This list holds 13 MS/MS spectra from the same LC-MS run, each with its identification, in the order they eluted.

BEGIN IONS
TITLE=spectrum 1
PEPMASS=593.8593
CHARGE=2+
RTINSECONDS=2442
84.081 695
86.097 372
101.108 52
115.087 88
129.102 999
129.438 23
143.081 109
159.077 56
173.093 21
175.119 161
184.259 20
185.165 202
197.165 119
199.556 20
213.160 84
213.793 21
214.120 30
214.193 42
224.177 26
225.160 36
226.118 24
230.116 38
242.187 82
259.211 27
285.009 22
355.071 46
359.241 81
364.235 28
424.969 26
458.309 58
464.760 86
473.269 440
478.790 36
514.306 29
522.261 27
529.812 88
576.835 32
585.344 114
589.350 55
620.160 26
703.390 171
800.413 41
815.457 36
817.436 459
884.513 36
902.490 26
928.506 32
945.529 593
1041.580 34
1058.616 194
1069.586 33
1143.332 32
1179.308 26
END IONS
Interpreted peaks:
175.12 → y_1+ +R
359.24 → y_3+ +AL
458.31 → y_4+ +V
589.35 → y_5+ +M
703.39 → y_6+ +N
817.44 → y_7+ +N
945.53 → y_8+ +K
473.27 → y_8++
1058.62 → y_9+ +I
529.81 → y_9++
242.19 → b_2+ +KI
800.41 → y_7-NH3+
928.51 → y_8-NH3+
464.76 → y_8-NH3++
1041.58 → y_9-NH3+
224.18 → b_2-H2O+
225.16 → b_2-NH3+
101.11 → a_1+
214.19 → a_2+
585.34 → prec-NH3++
84.08 → immonium K-NH3
86.10 → immonium L/I
ID: KIKNNMVALR (prob. 99%)
Precursor error: +2.1 ppm | Cleavages seen: 8 of 9 | Observed mass: 1185.704 Da

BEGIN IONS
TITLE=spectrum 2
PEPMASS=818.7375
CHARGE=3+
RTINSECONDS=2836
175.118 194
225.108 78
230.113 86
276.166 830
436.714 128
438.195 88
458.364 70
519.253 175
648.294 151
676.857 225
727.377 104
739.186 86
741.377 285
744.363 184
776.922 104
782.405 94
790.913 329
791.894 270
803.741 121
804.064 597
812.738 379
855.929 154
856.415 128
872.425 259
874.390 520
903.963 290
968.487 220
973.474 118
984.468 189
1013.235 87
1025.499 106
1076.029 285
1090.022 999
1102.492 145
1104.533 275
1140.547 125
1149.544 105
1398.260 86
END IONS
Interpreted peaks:
175.12 → y_1+ +R
276.17 → y_2+ +T
519.25 → y_4+ +NE
648.29 → y_5+ +E
874.39 → y_7+ +PE
973.47 → y_8+ +V
1102.49 → y_9+ +E
791.89 → y_14++
855.93 → y_15++ +Q
984.47 → y_17++ +QE
230.11 → b_2+ +TQ
744.36 → b_6+
872.43 → b_7+ +Q
436.71 → b_7++
676.86 → b_12++
741.38 → b_13++ +E
790.91 → b_14++ +V
903.96 → b_16++ +PE
968.49 → b_17++ +E
1025.50 → b_18++ +N
1090.02 → b_19++ +E
1140.55 → b_20++ +T
1104.53 → y_19-NH3++
782.41 → b_14-NH3++
812.74 → prec-H2O+++
ID: TQTRQEQPVAGREVPEENETR (prob. 99%)
Precursor error: +0.5 ppm | Cleavages seen: 12 of 20 | Observed mass: 2453.191 Da

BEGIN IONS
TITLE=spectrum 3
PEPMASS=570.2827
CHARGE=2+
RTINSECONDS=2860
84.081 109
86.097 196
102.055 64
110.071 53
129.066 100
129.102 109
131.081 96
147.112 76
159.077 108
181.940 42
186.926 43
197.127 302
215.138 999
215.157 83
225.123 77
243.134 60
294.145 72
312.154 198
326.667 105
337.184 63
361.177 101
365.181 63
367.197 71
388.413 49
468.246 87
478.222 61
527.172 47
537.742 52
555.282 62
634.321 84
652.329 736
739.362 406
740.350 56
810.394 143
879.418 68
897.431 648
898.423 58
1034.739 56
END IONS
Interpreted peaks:
147.11 → y_1+ +K
367.20 → y_3+ +GY
468.25 → y_4+ +T
555.28 → y_5+ +S
652.33 → y_6+ +P
326.67 → y_6++
739.36 → y_7+ +S
810.39 → y_8+ +A
897.43 → y_9+ +S
243.13 → b_2+ +EI
129.10 → y_1-H2O+
634.32 → y_6-H2O+
361.18 → y_7-H2O++
879.42 → y_9-H2O+
225.12 → b_2-H2O+
312.15 → b_3-H2O+
102.06 → a_1+
215.14 → a_2+
131.08 → internal SA-CO
159.08 → internal SA
84.08 → immonium K-NH3
86.10 → immonium L/I
ID: EISASPSTGYK (prob. 99%)
Precursor error: +0.2 ppm | Cleavages seen: 8 of 10 | Observed mass: 1138.551 Da

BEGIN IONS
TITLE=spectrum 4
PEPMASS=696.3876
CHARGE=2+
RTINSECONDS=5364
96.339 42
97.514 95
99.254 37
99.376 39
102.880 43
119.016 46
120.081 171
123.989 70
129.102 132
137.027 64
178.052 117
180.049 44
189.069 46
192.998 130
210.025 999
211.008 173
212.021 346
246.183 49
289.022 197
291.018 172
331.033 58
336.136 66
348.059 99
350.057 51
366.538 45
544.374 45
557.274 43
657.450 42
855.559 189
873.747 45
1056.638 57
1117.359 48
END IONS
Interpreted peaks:
246.18 → y_2+ +KV
544.37 → y_5+ +GIK
855.56 → y_8+ +PTL
1056.64 → y_10+ +SN
189.07 → b_2+ +MG
336.14 → b_3+ +F
120.08 → immonium F
ID: MGFSNPTLGIKKV (prob. 90%)
Precursor error: -2.6 ppm | Cleavages seen: 5 of 12 | Observed mass: 1390.761 Da

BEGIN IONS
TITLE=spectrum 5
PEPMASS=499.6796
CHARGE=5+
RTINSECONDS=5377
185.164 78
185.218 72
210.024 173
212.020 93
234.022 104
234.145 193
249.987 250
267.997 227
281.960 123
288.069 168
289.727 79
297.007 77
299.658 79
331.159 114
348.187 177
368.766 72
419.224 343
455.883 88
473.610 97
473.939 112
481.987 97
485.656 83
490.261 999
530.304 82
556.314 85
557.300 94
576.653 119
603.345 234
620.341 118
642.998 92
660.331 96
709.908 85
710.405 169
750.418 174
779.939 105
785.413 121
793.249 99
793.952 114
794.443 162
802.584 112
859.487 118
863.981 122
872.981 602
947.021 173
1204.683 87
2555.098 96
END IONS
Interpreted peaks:
234.15 → y_2+ +SK
348.19 → y_3+ +N
419.22 → y_4+ +A
490.26 → y_5+ +A
603.35 → y_6+ +I
750.42 → y_7+ +F
299.66 → b_5++
709.91 → b_13++
473.61 → b_13+++
793.95 → b_15++ +PA
872.98 → b_17++ +TG
331.16 → y_3-NH3+
863.98 → b_17-H2O++
ID: FKQHGIQVGPVRAPATGFIAANSK (prob. 90%)
Precursor error: +0.5 ppm | Cleavages seen: 9 of 23 | Observed mass: 2493.362 Da

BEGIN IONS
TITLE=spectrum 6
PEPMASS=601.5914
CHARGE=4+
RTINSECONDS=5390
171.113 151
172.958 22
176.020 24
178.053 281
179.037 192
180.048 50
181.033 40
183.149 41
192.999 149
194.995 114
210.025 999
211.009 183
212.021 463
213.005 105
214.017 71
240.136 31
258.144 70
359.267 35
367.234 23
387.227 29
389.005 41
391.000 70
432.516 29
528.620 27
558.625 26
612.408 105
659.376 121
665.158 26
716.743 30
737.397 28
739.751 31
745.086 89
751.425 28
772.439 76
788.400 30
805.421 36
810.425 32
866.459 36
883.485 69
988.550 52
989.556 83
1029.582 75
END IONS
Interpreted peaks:
359.27 → y_3+ +LVK
612.41 → y_6+ +PGV
772.44 → y_7+ +C[Carbamidomethyl]
1029.58 → y_9+ +EK
883.49 → y_16++
988.55 → y_18++ +PL
659.38 → y_18+++
745.09 → y_21+++ +SGL
171.11 → b_2+ +AV
258.14 → b_3+ +S
240.14 → b_3-H2O+
367.23 → internal PGVL
ID: AVSGLPLHEAKTAVEKC[Carbamidomethyl]PGVLVK (prob. 90%)
Precursor error: +0.4 ppm | Cleavages seen: 8 of 22 | Observed mass: 2402.336 Da

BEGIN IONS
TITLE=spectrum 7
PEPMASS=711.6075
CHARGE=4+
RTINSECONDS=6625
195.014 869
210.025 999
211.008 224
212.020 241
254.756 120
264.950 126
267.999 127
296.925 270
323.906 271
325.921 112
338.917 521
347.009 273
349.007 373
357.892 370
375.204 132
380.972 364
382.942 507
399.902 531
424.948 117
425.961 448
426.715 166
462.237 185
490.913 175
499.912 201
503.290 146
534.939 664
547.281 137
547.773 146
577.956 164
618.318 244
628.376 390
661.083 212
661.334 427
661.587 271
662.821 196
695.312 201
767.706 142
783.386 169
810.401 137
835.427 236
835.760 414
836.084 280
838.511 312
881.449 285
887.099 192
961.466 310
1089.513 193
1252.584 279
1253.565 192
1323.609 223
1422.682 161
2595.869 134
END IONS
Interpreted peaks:
375.20 → y_3+ +AER
503.29 → y_4+ +K
618.32 → y_5+ +D
961.47 → y_8+ +DDI
1089.51 → y_9+ +Q
1252.58 → y_10+ +Y
1323.61 → y_11+ +A
1422.68 → y_12+ +V
426.72 → b_10++
462.24 → b_11++ +A
ID: SVSGAGAKGHAVWAAAVAYQDDIDKAER (prob. 90%)
Precursor error: +0.4 ppm | Cleavages seen: 10 of 27 | Observed mass: 2842.401 Da

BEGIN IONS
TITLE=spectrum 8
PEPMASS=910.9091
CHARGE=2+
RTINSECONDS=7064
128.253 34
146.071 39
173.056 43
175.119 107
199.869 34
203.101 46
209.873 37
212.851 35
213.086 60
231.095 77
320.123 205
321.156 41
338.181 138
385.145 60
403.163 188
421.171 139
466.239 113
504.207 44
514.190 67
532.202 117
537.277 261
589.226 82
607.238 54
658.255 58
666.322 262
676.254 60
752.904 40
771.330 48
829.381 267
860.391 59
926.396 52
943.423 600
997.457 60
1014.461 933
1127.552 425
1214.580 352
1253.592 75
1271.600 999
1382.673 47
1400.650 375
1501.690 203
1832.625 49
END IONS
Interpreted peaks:
175.12 → y_1+ +R
338.18 → y_2+ +Y
466.24 → y_3+ +Q
537.28 → y_4+ +A
666.32 → y_5+ +E
829.38 → y_6+ +Y
943.42 → y_7+ +N
1014.46 → y_8+ +A
1127.55 → y_9+ +L
1214.58 → y_10+ +S
1271.60 → y_11+ +G
1400.65 → y_12+ +E
1501.69 → y_13+ +T
173.06 → b_2+ +DG
320.12 → b_3+ +F
421.17 → b_4+ +T
607.24 → b_6+ +EG
321.16 → y_2-NH3+
926.40 → y_7-NH3+
1253.59 → y_11-H2O+
403.16 → b_4-H2O+
532.20 → b_5-H2O+
589.23 → b_6-H2O+
676.25 → b_7-H2O+
860.39 → b_9-H2O+
ID: DGFTEGSLANYEAQYR (prob. 99%)
Precursor error: +1.3 ppm | Cleavages seen: 14 of 15 | Observed mass: 1819.804 Da

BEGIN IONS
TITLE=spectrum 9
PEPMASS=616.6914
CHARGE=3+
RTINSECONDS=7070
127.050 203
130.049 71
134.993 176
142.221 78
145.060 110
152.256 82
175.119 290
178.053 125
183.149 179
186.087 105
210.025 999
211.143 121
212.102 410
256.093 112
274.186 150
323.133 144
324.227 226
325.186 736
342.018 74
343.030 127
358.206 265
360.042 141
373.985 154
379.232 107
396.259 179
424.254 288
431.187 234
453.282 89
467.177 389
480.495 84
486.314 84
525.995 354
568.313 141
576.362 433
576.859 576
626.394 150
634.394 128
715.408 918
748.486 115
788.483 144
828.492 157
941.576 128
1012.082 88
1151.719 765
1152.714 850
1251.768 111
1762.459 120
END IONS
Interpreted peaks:
175.12 → y_1+ +R
274.19 → y_2+ +V
715.41 → y_6+
358.21 → y_6++
828.49 → y_7+ +L
941.58 → y_8+ +L
1151.72 → y_10+ +PL
576.36 → y_10++
145.06 → b_2+ +GS
127.05 → b_2-H2O+
256.09 → b_3-H2O+
324.23 → internal PLL
325.19 → internal PNL
424.25 → internal PNLV
634.39 → internal PNLVPL
576.86 → y_10++ 13C
1152.71 → y_10+ 13C
ID: GSEPNLVPLLLPSKEVR (prob. 90%)
Precursor error: +0.4 ppm | Cleavages seen: 7 of 16 | Observed mass: 1847.052 Da

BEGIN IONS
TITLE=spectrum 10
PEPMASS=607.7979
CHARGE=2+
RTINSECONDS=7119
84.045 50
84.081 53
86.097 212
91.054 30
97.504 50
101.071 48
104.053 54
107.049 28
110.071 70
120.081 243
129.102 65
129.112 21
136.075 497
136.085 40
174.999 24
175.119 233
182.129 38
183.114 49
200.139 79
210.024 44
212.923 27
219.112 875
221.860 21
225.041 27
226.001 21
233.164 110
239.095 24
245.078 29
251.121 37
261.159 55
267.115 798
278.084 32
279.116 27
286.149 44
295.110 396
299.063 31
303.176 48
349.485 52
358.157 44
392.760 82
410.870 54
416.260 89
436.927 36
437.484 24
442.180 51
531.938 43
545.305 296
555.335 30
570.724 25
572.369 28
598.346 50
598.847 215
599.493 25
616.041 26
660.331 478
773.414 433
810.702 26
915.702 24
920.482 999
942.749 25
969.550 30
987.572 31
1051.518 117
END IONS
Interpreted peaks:
175.12 → y_1+ +R
303.18 → y_2+ +Q
416.26 → y_3+ +L
545.31 → y_4+ +E
660.33 → y_5+ +D
773.41 → y_6+ +I
920.48 → y_7+ +F
1051.52 → y_8+ +M
295.11 → b_2+ +YM
442.18 → b_3+ +F
286.15 → y_2-NH3+
267.12 → a_2+
233.16 → internal FI-CO
245.08 → internal DE
251.12 → internal MF-CO
261.16 → internal FI
279.12 → internal MF
84.05 → immonium E-H2O
86.10 → immonium L/I
101.07 → immonium Q
104.05 → immonium M
120.08 → immonium F
129.11 → immonium R
136.08 → immonium Y
ID: YMFIDELQR (prob. 99%)
Precursor error: +0.9 ppm | Cleavages seen: 8 of 8 | Observed mass: 1213.581 Da

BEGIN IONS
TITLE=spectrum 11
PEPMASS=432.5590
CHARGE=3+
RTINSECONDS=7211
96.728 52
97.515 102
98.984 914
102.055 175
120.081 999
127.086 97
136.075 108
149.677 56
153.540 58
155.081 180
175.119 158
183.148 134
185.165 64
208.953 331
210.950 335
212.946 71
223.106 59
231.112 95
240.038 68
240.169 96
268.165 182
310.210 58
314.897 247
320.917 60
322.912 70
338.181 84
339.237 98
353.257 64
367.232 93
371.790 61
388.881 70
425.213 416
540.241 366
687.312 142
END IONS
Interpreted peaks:
175.12 → y_1+ +R
338.18 → y_2+ +Y
425.21 → y_3+ +S
540.24 → y_4+ +D
687.31 → y_5+ +F
155.08 → b_2+ +GP
268.17 → b_3+ +I
367.23 → b_4+ +V
127.09 → a_2+
240.17 → a_3+
339.24 → a_4+
310.21 → internal PIV
102.06 → immonium E
120.08 → immonium F
136.08 → immonium Y
ID: GPIVLEFDSYR (prob. 99%)
Precursor error: -0.4 ppm | Cleavages seen: 8 of 10 | Observed mass: 1294.655 Da

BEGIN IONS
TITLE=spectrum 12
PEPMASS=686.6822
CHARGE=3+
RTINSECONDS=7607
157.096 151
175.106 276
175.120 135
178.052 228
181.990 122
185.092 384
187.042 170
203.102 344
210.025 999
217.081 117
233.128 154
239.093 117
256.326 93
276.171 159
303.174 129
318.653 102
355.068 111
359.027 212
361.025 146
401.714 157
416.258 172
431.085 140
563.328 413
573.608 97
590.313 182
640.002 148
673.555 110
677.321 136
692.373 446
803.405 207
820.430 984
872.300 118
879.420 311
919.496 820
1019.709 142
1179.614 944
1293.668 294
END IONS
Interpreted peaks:
175.12 → y_1+ +R
303.17 → y_2+ +Q
416.26 → y_3+ +L
563.33 → y_4+ +F
692.37 → y_5+ +E
820.43 → y_6+ +Q
919.50 → y_7+ +V
1179.61 → y_9+ +PY
590.31 → y_9++
1293.67 → y_10+ +N
203.10 → b_2+ +TT
879.42 → b_8+
803.41 → y_6-NH3+
401.71 → y_6-H2O++
185.09 → b_2-H2O+
175.11 → a_2+
217.08 → internal ES
276.17 → internal FK
ID: TTESAFKNPYVQEFLQR (prob. 99%)
Precursor error: +1.4 ppm | Cleavages seen: 10 of 16 | Observed mass: 2057.025 Da

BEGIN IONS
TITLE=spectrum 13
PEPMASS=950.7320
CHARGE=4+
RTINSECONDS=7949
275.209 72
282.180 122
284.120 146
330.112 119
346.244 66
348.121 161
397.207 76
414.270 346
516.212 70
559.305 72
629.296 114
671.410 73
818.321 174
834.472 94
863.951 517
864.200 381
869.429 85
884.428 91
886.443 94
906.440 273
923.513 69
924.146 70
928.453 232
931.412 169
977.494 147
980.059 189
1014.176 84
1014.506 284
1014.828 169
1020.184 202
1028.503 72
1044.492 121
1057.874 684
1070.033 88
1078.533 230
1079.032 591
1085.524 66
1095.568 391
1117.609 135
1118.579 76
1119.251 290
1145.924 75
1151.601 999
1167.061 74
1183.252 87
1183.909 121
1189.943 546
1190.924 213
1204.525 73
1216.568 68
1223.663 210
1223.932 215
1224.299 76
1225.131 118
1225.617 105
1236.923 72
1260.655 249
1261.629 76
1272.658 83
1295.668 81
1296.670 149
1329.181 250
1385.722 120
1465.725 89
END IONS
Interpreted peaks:
275.21 → y_2+ +KK
346.24 → y_3+ +A
923.51 → y_16++
980.06 → y_17++ +I
1225.13 → y_21++
1260.66 → y_22++ +A
1329.18 → y_23++ +H
886.44 → y_23+++
1385.72 → y_24++ +L
924.15 → y_24+++
1465.73 → y_25++ +C[Carbamidomethyl]
977.49 → y_25+++
1020.18 → y_26+++ +Q
1057.87 → y_27+++ +L
1095.57 → y_28+++ +L
1119.25 → y_29+++ +A
1151.60 → y_30+++ +P
863.95 → y_30++++
1189.94 → y_31+++ +D
348.12 → b_3+ +MTD
516.21 → b_5+ +PA
629.30 → b_6+ +L
330.11 → b_3-H2O+
282.18 → internal PAL
397.21 → internal DPAL
864.20 → y_30++++ 13C
ID: MTDPALLQC[Carbamidomethyl]LHAC[Carbamidomethyl]NTDIGERLQYEVGQLQVAKK (prob. 90%)
Precursor error: +3.5 ppm | Cleavages seen: 15 of 32 | Observed mass: 3798.899 Da

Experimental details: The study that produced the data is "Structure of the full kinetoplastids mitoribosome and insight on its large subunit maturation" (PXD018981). Species listed for the study: Leishmania tarentolae and Trypanosoma cruzi cruzi. Protease used: trypsin. Spectra were acquired on Q Exactive.